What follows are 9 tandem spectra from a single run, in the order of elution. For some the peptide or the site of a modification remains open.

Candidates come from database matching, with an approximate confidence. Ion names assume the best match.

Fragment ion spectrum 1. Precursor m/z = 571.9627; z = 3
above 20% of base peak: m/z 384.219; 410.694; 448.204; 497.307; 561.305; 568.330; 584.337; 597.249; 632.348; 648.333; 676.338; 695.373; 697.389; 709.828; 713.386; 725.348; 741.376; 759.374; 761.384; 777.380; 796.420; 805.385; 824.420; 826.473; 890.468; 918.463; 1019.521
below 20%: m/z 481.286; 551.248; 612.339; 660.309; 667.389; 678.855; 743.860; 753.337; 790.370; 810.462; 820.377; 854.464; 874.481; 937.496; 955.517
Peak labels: y5 (561.305) | y6 (648.333) | y7 (777.380) | y8 (890.468) | y9 (1019.521) | y14^2 (743.860) | b7 (695.373) | b8 (824.420) | b9 (937.496) | y5-CH4SO (497.307) | y6-CH4SO (584.337) | y7-CH4SO (713.386) | y7-H2O (759.374) | y8-CH4SO (826.473) | y9-CH4SO (955.517) | a8 (796.420) | internal PS(fo)SPAE (597.249)
Rank 1: VKPS(fo)SPAELESLM(ox)GPK
Conf.: 15%
Lower-ranked matches: VKPSS(fo)PAELESLM(ox)GPK (15%); anything else (70%)
Localization is not certain.
Precursor neutral mass: 1712.866 Da

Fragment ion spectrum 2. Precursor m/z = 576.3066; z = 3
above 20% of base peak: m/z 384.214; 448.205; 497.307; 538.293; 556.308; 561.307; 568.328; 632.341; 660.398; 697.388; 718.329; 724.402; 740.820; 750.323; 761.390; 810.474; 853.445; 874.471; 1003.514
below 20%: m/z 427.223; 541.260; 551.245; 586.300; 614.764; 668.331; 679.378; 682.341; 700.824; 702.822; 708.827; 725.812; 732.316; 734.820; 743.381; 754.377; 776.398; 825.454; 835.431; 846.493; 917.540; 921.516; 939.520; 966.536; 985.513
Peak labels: y5 (561.307) | y6 (632.341) | y7 (761.390) | y8 (874.471) | y9 (1003.514) | y11^2 (586.300) | b5 (556.308) | b7 (724.402) | b8 (853.445) | b8^2 (427.223) | b9 (966.536) | y5-CH4SO (497.307) | y7-CH4SO (697.388) | y7-H2O (743.381) | y8-CH4SO (810.474) | y9-CH4SO (939.520) | y9-H2O (985.513) | b5-H2O (538.293) | b8-H2O (835.431)
Rank 1: VK(cam)PSSPAELEALM(ox)GPK
Conf.: 35%
Lower-ranked matches: anything else (65%)
Precursor neutral mass: 1725.898 Da

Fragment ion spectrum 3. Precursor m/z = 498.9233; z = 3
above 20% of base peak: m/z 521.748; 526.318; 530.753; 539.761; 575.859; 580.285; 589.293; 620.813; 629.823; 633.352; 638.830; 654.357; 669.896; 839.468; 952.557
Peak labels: y9^2 (539.761) | y10^2 (589.293) | y11^2 (638.830) | y9-H2O^2 (530.753) | y10-H2O^2 (580.285) | y11-H2O^2 (629.823)
Rank 1: AFVVHELKDDLGK + an aluminium ion in place of three protons (+23.958 Da) (site open)
Conf.: 40%
Lower-ranked matches: anything else (60%)
Precursor neutral mass: 1493.748 Da

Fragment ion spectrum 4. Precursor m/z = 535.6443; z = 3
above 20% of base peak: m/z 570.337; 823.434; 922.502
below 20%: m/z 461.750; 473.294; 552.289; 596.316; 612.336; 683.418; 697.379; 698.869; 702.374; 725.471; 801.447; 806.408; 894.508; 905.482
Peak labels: y5 (570.337) | y6 (683.418) | b6 (612.336) | b8 (823.434) | b9 (922.502) | b9^2 (461.750) | b8-NH3 (806.408) | b9-NH3 (905.482) | a9 (894.508)
Rank 1: KLEPSGPNVLPLNAR
Conf.: 90%
Mods: none
Monoisotopic mass: 1603.9046 Da
Error: +4.0 ppm
Backbone bonds with an ion: 4 of 14
Precursor neutral mass: 1603.911 Da
Residues the ladder does not order: K1-G6, P7-N8, P11-R15

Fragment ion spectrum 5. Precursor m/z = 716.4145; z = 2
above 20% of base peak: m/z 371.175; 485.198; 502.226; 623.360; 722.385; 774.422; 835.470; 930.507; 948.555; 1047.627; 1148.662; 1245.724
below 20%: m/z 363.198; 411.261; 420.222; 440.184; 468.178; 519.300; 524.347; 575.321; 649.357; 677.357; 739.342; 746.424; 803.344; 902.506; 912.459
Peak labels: y5 (575.321) | y6 (722.385) | y7 (835.470) | y8 (948.555) | y9 (1047.627) | y10 (1148.662) | y11 (1245.724) | y11^2 (623.360) | internal PTVI (411.261) | internal PTVII (524.347)
Rank 1: SVPTVIIFK(cam)GGEK
Conf.: 55%
Lower-ranked matches: SVPTVIIFKGGE(cam)K (10%); anything else (35%)
Localization is not certain.
Precursor neutral mass: 1430.814 Da

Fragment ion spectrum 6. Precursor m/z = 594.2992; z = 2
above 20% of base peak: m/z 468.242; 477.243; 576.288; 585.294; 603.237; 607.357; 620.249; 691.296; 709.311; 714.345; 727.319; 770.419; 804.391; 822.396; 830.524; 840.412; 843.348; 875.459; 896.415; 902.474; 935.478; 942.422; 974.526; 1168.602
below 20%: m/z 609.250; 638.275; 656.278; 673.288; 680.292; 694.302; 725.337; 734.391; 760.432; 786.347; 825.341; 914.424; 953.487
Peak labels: y6 (656.278) | y7 (727.319) | y8 (840.412) | y9 (953.487) | y9^2 (477.243) | b8 (843.348) | b9 (942.422) | y6-H2O (638.275) | y7-H2O (709.311) | y8-H2O (822.396) | y9-H2O (935.478) | y9-H2O^2 (468.242) | b8-H2O (825.341) | a9 (914.424) | precursor-H2O^2 (585.294)
Rank 1: YAILADDGVVK and an aluminium ion in place of three protons (+23.958 Da), position not fixed by the fragments
Conf.: 90%
Protein match: Peroxiredoxin-2E, chloroplastic (PRXIIE, Q949U7)
Protein's organism: Arabidopsis thaliana
Precursor neutral mass: 1186.584 Da

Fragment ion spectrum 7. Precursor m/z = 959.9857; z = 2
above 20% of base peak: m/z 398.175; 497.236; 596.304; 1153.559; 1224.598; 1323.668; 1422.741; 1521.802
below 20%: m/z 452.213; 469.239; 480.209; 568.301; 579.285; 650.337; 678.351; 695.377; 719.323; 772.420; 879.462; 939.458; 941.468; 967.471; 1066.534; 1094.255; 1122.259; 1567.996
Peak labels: y6 (650.337) | y10 (1066.534) | y11 (1153.559) | y12 (1224.598) | y13 (1323.668) | y14 (1422.741) | y15 (1521.802) | b5 (497.236) | b6 (596.304) | b7 (695.377) | b5-NH3 (480.209) | b7-NH3 (678.351) | a5 (469.239)
Rank 1: NPDAVVVASVTS(fo)TSTVESK
Conf.: 15%
Lower-ranked matches: NPDAVVVASVT(fo)STSTVESK (5%); NPDAVVVASVTST(fo)STVESK (5%); anything else (75%)
Localization is not certain.
Precursor neutral mass: 1917.957 Da

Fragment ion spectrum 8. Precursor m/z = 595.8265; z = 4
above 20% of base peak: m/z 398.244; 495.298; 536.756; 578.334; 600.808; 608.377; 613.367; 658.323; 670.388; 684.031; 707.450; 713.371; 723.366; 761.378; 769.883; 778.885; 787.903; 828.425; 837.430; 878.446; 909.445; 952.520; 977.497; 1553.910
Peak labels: y5 (613.367) | y6 (670.388) | y9 (952.520) | y13^2 (723.366) | y14^2 (787.903) | y15^2 (837.430) | b4 (398.244) | b5 (495.298) | b6 (608.377) | b7 (707.450) | y12-NH3^2 (658.323) | y14-H2O^2 (778.885) | y15-H2O^2 (828.425) | y16-NH3^2 (878.446)
Rank 1: LGVQPLVVELDQLGPQGPQLQK plus an aluminium ion in place of three protons (+23.958 Da), site not determined
Conf.: 40%
Lower-ranked matches: anything else (60%)
Precursor neutral mass: 2379.277 Da

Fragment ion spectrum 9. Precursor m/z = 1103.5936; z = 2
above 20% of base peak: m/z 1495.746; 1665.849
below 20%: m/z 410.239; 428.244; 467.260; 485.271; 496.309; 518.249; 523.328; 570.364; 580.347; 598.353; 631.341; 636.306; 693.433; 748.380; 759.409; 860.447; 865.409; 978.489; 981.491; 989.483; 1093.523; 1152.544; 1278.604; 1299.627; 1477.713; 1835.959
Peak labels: y5 (518.249) | y6 (631.341) | y7 (759.409) | y8 (860.447) | y9 (989.483) | y10 (1152.544) | y11 (1299.627) | y13 (1495.746) | y13^2 (748.380) | y15 (1665.849) | y17 (1835.959) | b5 (428.244) | b7 (598.353) | y13-H2O (1477.713) | b5-H2O (410.239) | b6-H2O (523.328) | b7-H2O (580.347) | b8-H2O (693.433) | a7 (570.364) | internal PVFYE (636.306)
Rank 1: SVALGIGIPVFYETQIDNAAK
Conf.: 99%
Mods: none
Monoisotopic mass: 2205.1681 Da
Error: +2.0 ppm
Backbone bonds with an ion: 12 of 20
Precursor neutral mass: 2205.173 Da
Residues the ladder does not order: S1-L4, P9-V10, D17-K21

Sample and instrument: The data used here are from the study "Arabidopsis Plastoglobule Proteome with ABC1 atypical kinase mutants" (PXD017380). Species sampled: Arabidopsis thaliana. Sample conditions: strain: Col-0; time: 2.5 weeks growth; medium: soil, 16 hour photoperiod. The peptides result from digestion with trypsin. Run on Q Exactive.